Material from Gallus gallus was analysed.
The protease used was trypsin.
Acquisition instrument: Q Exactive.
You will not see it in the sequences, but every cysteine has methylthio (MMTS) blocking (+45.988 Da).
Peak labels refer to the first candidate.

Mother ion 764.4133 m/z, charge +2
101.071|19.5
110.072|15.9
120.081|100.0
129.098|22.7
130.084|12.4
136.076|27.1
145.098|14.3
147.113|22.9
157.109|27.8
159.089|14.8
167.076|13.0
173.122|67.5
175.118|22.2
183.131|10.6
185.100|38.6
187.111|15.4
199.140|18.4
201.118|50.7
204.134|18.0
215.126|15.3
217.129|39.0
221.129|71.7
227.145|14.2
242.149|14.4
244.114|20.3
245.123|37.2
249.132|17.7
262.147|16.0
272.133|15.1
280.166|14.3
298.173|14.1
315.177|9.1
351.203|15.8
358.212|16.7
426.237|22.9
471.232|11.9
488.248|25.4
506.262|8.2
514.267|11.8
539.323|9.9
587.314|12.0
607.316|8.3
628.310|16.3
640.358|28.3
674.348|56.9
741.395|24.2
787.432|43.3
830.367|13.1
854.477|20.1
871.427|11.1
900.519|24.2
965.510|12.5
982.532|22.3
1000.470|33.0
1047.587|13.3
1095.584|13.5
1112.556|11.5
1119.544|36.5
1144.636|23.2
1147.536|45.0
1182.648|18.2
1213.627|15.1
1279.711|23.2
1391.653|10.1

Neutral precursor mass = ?
Evaluating 2 × (m/z − 1.00728) gives 1526.812 Da.

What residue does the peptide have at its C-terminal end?
Lysine, i.e. K.

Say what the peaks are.
- 147.11: y1+ +K
- 204.13: y2+ +G
- 351.20: y3+ +F
- 514.27: y4+ +Y
- 628.31: y5+ +N
- 741.40: y6+ +L
- 854.48: y7+ +I
- 982.53: y8+ +Q
- 1182.65: y10+ +SI
- 1279.71: y11+ +P
- 640.36: y11++
- 674.35: b6+
- 787.43: b7+ +I
- 900.52: b8+ +L
- 130.08: y1-NH3+
- 187.11: y2-NH3+
- 965.51: y8-NH3+
- 221.13: a2+
- 426.24: internal-PSIQ
- 539.32: internal-PSIQI
- 101.07: immonium Q
- 120.08: immonium F
- 136.08: immonium Y

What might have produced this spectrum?
- TFPSIQILNYFGK | 0.99

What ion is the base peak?
At m/z 120.081 the ion is immonium F, which denotes the immonium ion of phenylalanine.

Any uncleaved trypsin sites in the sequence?
None present.

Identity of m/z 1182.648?
m/z 1182.648, ion y10+, the last 10 residues (SIQILNYFGK), charge 1+.